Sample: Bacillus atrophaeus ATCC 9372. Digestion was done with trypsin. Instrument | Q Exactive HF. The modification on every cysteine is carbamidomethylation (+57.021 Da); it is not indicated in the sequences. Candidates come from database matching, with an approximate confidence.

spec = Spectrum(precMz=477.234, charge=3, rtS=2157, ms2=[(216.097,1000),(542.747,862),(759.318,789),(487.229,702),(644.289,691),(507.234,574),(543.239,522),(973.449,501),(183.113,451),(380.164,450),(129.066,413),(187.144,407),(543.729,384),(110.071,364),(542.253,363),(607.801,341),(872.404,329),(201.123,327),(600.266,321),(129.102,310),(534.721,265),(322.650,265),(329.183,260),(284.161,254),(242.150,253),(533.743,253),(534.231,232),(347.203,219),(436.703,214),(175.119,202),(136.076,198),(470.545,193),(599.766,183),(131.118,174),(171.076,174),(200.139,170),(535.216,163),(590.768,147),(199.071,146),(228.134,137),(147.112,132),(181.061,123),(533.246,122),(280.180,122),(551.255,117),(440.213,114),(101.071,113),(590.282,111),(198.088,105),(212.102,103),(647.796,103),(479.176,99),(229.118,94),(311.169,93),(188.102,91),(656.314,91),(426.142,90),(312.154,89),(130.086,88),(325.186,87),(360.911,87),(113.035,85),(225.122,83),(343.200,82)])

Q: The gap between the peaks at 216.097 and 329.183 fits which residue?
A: They sit 113.086 apart, and that matches leucine or isoleucine (L/I) (residue mass 113.084).

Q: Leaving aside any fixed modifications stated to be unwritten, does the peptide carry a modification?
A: Nope.

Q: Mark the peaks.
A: 175.119 -> y1 +R; 347.203 -> y3 +AT; 507.234 -> y4 +C; 644.289 -> y5 +H; 322.650 -> y5 2+; 759.318 -> y6 +D; 380.164 -> y6 2+; 872.404 -> y7 +I; 436.703 -> y7 2+; 973.449 -> y8 +T; 487.229 -> y8 2+; 551.255 -> y9 2+ +Q; 607.801 -> y10 2+ +L; 216.097 -> b2 +TN; 329.183 -> b3 +L; 542.253 -> b9 2+; 542.747 -> y9-NH3 2+; 656.314 -> y11-NH3 2+; 198.088 -> b2-H2O; 199.071 -> b2-NH3; 311.169 -> b3-H2O; 312.154 -> b3-NH3; 440.213 -> b4-NH3; 533.246 -> b9-H2O 2+; 188.102 -> a2; 200.139 -> int. NL-CO; 201.123 -> int. ID-CO; 228.134 -> int. NL; 229.118 -> int. ID; 242.150 -> int. LQ; 325.186 -> int. LQT-H2O; 343.200 -> int. LQT; 101.071 -> Q immonium; 110.071 -> H immonium

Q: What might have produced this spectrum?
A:
#1 TNLQTIDHCATR | 99%